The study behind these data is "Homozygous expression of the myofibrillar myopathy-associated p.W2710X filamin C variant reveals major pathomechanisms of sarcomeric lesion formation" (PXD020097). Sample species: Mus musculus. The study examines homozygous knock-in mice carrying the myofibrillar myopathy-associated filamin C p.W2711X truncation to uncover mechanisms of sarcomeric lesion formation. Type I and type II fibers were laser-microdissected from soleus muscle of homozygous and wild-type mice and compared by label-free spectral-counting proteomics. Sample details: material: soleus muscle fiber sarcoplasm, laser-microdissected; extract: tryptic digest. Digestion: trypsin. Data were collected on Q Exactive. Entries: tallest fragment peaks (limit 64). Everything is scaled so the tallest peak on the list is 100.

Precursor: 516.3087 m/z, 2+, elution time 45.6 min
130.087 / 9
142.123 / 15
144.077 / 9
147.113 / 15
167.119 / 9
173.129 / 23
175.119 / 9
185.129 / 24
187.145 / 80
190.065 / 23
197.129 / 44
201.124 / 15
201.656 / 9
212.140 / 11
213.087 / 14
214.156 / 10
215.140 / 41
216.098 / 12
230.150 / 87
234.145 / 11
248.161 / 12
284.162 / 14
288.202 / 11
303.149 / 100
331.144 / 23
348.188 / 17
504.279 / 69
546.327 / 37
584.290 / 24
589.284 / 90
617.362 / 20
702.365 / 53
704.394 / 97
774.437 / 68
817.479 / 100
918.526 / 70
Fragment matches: 147.113 = y1 +K; 234.145 = y2 +S; 348.188 = y3 +N; 504.279 = y4 +K[Formyl]; 617.362 = y5 +I; 704.394 = y6 +S; 817.479 = y7 +L; 918.526 = y8 +T; 215.140 = b2 +IT; 130.087 = y1-NH3; 197.129 = b2-H2O; 187.145 = a2; 173.129 = internal LS-CO; 201.124 = internal LS
Shortlist:
1. ITLSIK[Formyl]NSK | 90%
Mods: formylation on K6 | Chemical formula: C45H82N12O15 | Precursor mass error: +0.6 ppm | Matched intensity: 48% | Bonds covered: 8 of 8 | Taxon: Mus musculus | Measured neutral mass: 1030.603 Da